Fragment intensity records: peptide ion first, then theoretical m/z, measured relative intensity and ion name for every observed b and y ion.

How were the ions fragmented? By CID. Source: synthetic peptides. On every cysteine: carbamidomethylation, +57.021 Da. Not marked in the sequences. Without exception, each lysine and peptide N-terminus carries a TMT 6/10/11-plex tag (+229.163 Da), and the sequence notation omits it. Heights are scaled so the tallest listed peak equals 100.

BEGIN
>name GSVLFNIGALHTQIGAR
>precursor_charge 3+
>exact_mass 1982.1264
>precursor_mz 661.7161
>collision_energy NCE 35
m/z (Th)	RA	annotation
1201.714	20	b10
1136.653	6	y11
1088.630	19	b9
1023.569	46	y10
1017.593	9	b8
966.548	13	y9
960.572	15	b7
905.015	20	b16++
895.511	28	y8
869.496	17	b15++
848.978	46	y16++
847.488	70	b6
840.985	11	b14++
805.462	19	y15++
784.443	24	b13++
782.427	100	y7
755.928	9	y14++
733.445	33	b5
720.414	33	b12++
699.386	13	y13++
669.890	11	b11++
645.368	98	y6
625.852	35	y12++
586.376	67	b4
568.830	15	y11++
544.320	31	y5
512.288	20	y10++
483.778	6	y9++
473.292	44	b3
448.259	15	y8++
416.262	17	y4
391.717	19	y7++
374.224	4	b2
323.188	2	y6++
303.178	7	y3
287.192	6	b1
246.156	2	y2
END

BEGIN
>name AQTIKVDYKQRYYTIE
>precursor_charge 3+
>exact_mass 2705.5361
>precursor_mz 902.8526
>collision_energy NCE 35
m/z (Th)	RA	annotation
1706.895	1	y11
1607.827	3	y10
1492.800	22	y9
1329.736	2	y8
1223.707	4	b14++
1214.751	56	b7
1203.675	11	y15++
1173.183	3	b13++
1139.646	10	y14++
1099.724	5	b6
1091.651	2	b12++
1089.122	6	y13++
1032.580	7	y12++
1010.120	3	b11++
1000.656	7	b5
972.479	6	y7
932.069	5	b10++
868.040	4	b9++
853.951	40	y11++
844.420	45	y6
804.417	14	y10++
746.904	100	y9++
689.411	3	b8++
665.372	2	y8++
643.398	5	b4
607.879	59	b7++
550.366	4	b6++
530.314	5	b3
500.831	6	b5++
486.743	8	y7++
429.266	4	b2
422.714	2	y6++
301.207	3	b1
END

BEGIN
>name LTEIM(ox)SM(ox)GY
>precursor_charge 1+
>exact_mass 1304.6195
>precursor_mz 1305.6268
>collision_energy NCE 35
m/z (Th)	RA	annotation
1124.553	44	b8
1067.531	57	b7
963.380	10	y8
920.496	44	b6
833.464	57	b5
733.290	4	y6
686.429	100	b4
620.205	3	y5
573.345	69	b3
473.170	2	y4
444.302	11	b2
END

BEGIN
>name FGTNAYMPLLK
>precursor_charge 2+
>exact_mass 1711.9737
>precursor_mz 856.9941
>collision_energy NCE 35
m/z (Th)	RA	annotation
1337.713	20	b10
1336.750	16	y10
1279.728	5	y9
1224.628	16	b9
1178.681	11	y8
1111.544	2	b8
1064.638	15	y7
1014.492	72	b7
993.600	26	y6
883.451	57	b6
830.537	34	y5
720.388	32	b5
699.497	100	y4
649.351	26	b4
602.444	3	y3
535.308	7	b3
489.360	17	y2
434.260	6	b2
377.239	9	b1
376.276	24	y1
END

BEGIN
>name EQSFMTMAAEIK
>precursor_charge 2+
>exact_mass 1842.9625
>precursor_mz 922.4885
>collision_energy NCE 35
m/z (Th)	RA	annotation
1468.701	4	b11
1355.617	7	b10
1270.674	4	y9
1226.575	4	b9
1155.538	4	b8
1123.605	7	y8
1084.500	4	b7
992.565	7	y7
891.517	100	y6
852.412	4	b5
760.477	7	y5
721.372	4	b4
689.440	4	y4
574.303	4	b3
489.360	7	y2
376.276	4	y1
359.213	4	b1
END

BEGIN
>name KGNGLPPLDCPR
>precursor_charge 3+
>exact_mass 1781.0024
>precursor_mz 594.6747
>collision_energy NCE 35
m/z (Th)	RA	annotation
1195.589	1	y11
1024.524	2	y9
967.503	1	y8
928.598	27	b5
854.419	51	y7
815.514	3	b4
804.453	9	b11++
758.492	8	b3
757.366	16	y6
755.926	10	b10++
675.911	79	b9++
660.313	4	y5
644.450	2	b2
618.397	5	b8++
587.428	5	b1
569.787	8	y10++
547.229	6	y4
513.329	9	b6++
512.766	2	y9++
464.803	100	b5++
432.202	63	y3
427.713	43	y7++
408.261	35	b4++
379.750	13	b3++
330.660	2	y5++
322.728	2	b2++
294.218	2	b1++
272.172	3	y2
175.119	2	y1
END